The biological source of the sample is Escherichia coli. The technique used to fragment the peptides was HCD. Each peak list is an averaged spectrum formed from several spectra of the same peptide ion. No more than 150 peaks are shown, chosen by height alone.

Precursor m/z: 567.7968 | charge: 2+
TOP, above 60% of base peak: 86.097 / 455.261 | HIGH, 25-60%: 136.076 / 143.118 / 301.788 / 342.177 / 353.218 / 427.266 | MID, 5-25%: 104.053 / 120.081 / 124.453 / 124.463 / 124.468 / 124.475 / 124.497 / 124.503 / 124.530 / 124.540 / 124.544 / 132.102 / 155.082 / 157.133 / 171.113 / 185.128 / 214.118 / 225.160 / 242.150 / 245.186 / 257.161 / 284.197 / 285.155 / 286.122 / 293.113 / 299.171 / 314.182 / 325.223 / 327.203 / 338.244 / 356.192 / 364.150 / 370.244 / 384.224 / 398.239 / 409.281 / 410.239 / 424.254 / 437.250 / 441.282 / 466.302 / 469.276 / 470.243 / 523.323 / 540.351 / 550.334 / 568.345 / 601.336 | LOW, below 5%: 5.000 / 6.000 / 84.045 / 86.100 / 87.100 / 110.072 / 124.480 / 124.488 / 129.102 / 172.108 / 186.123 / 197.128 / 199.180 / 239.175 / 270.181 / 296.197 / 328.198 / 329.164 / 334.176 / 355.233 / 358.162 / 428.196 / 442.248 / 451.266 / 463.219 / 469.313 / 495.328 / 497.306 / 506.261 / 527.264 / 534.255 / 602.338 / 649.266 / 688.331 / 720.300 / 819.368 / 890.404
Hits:
  GIYEAPGMALL, firm, 99%
Calculated mass: 1133.5791 Da | Protein's organism: Escherichia coli | Order not fixed by the main ion series: G1-I2, P6-G7
Explained peaks:
84.05,imm(E-H2O)
86.10,imm(L/I)
87.10,imm(L/I) iso1
104.05,imm(M)
132.10,y_1
136.08,imm(Y)
143.12,a_2
171.11,b_2
245.19,y_2
286.12,internal PGM
334.18,b_3
364.15,internal YEA
463.22,b_4
470.24,internal PGMAL
506.26,a_5
534.26,b_5
601.34,y_6
602.34,y_6 iso1
688.33,b_7
819.37,b_8
890.40,b_9